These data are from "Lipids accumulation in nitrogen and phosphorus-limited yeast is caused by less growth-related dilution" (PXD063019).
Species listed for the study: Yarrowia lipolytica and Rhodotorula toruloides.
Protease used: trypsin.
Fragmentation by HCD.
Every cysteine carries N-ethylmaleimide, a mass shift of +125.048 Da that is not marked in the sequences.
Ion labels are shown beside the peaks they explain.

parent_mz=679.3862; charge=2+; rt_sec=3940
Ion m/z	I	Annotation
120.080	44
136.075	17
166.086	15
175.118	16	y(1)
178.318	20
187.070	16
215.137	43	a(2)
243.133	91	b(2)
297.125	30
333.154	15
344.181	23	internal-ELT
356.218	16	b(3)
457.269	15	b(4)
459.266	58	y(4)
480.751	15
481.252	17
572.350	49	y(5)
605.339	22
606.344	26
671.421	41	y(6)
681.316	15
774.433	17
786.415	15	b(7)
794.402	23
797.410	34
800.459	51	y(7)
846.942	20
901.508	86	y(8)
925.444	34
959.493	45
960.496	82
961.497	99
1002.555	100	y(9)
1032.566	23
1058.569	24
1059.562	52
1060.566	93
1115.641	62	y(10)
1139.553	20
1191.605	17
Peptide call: LELTTEVIGQVR, probability 99%
Modified residues: none; Theoretical neutral mass: 1356.7613 Da; Precursor mass error: -2.5 ppm; Bond coverage: 8 of 11; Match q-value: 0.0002; Order not fixed by the main ion series: L1-E2, G9-V11